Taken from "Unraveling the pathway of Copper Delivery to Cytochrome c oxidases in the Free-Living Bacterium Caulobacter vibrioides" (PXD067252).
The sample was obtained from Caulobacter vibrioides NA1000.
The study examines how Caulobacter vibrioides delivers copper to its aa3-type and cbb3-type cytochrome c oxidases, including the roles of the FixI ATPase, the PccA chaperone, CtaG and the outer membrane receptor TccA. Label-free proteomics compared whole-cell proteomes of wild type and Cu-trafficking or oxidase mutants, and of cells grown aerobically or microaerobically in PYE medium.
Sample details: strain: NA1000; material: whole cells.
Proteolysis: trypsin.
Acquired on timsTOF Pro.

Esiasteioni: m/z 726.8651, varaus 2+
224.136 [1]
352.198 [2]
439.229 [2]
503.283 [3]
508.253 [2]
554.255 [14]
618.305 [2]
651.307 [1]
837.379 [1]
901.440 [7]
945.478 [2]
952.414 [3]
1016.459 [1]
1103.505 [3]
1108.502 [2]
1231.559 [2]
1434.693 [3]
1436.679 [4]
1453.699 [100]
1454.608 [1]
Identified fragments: 508.253 -> y4, 945.478 -> b8
Interpretation: RDNVVVFDTTMR, probability 0.60
Observed mass: 1451.716 Da